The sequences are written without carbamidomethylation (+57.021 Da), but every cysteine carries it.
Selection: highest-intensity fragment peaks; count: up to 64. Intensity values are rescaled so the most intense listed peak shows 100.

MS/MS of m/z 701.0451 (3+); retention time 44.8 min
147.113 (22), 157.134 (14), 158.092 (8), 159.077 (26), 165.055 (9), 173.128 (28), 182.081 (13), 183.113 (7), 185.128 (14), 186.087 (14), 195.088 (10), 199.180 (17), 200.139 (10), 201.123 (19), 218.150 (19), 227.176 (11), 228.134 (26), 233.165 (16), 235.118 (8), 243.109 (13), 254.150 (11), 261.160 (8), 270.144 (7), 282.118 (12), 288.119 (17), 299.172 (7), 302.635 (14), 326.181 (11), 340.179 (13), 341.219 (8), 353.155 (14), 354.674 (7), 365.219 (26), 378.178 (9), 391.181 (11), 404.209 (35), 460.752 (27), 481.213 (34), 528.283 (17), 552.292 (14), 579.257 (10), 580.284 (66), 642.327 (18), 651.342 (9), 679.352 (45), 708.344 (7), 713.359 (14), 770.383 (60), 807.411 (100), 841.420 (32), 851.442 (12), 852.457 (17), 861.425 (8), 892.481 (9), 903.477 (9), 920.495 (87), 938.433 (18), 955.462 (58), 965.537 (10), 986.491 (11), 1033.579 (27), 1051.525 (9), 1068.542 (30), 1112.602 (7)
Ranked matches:
  SGHAQVVQLLLNAGANYFAK: 99%
Modified residues: none; Formula: C95H149N27O27; Calculated monoisotopic mass: 2100.1116 Da; Backbone bonds with an ion: 17 of 19; Source protein: Ankyrin: unc (EmuJ_001107000, A0A068YJ55); Protein positions: 294-313; Measured neutral mass: 2100.113 Da; Residues whose order the peaks leave open: S1-H3
Peak identities:
| m/z | ion |
|---|---|
| 147.113 | y1 |
| 218.150 | y2 |
| 365.219 | y3 |
| 183.113 | y3 2+ |
| 528.283 | y4 |
| 642.327 | y5 |
| 713.359 | y6 |
| 770.383 | y7 |
| 841.420 | y8 |
| 955.462 | y9 |
| 1068.542 | y10 |
| 282.118 | b3 |
| 353.155 | b4 |
| 481.213 | b5 |
| 580.284 | b6 |
| 679.352 | b7 |
| 340.179 | b7 2+ |
| 807.411 | b8 |
| 404.209 | b8 2+ |
| 920.495 | b9 |
| 460.752 | b9 2+ |
| 1033.579 | b10 |
| 200.139 | y2-H2O |
| 201.123 | y2-NH3 |
| 938.433 | y9-NH3 |
| 1051.525 | y10-NH3 |
| 903.477 | b9-NH3 |
| 552.292 | a6 |
| 158.092 | internal-NA-CO |
| 186.087 | internal-NA |
| 195.088 | internal-GH |
| 199.180 | internal-LL-CO |
| 227.176 | internal-LL |
| 228.134 | internal-QV |
| 243.109 | internal-NAG |
| 299.172 | internal-AQV |
| 341.219 | internal-VQL |

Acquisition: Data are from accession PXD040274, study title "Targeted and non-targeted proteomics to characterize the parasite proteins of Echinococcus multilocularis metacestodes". Sample from Echinococcus multilocularis. Sample conditions: material: metacestode vesicle tissue; method: nanoLC C18, Q Exactive, data-dependent label-free. The proteins had been digested by trypsin. Spectra were acquired by HCD fragmentation.